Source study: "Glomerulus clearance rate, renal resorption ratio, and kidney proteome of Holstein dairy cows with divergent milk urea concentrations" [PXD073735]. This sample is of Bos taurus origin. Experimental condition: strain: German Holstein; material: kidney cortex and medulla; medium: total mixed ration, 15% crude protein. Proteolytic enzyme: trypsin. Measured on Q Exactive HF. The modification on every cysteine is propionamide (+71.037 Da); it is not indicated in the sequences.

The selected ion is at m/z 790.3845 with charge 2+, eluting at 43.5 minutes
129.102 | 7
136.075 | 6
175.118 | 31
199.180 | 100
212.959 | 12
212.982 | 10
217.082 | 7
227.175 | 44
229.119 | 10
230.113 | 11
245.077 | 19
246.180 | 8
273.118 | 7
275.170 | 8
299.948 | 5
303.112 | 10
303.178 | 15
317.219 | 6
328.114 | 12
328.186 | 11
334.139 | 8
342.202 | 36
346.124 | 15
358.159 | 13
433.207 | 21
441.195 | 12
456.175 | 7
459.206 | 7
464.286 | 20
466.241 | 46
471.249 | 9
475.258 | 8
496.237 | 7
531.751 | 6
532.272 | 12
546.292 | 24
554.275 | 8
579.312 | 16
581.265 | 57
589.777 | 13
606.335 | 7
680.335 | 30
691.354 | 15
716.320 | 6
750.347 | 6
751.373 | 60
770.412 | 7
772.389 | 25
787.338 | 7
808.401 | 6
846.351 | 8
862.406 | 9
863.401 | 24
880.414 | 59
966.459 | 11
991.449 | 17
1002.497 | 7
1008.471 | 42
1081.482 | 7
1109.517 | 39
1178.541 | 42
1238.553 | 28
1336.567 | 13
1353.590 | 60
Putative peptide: ILDETQEAVDYQR
Assignment confidence: 0.99
Competing matches: -
Mods: none
Elemental formula: C67H106N18O26
Theoretical neutral mass: 1578.7526 Da
Error: +1.2 ppm
Cleavages seen: 11 of 12
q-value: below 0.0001
Protein: Charged multivesicular body protein 6 (CHMP6, A0AAA9TUU3)
Location: 126-138
Residues whose order the peaks leave open: none
Peak assignments: a2+ (199.180), y11+ (1353.590), y6+ (751.373), y7+ (880.414), y4+ (581.265), y3+ (466.241), b2+ (227.175), y8+ (1008.471), y9+ (1109.517), b3+ (342.202), y1+ (175.118), y5+ (680.335), y10+ (1238.553), int DE (245.077), y8-NH3+ (991.449), int DET (346.124), y2+ (303.178), y11-NH3+ (1336.567), int LDE (358.159), int DET-H2O (328.114), int TQ (230.113), int LD (229.119), y7-H2O+ (862.406), b4+ (471.249), b5-H2O+ (554.275), int LDET (459.206), int DE-CO (217.082), immonium Y (136.075)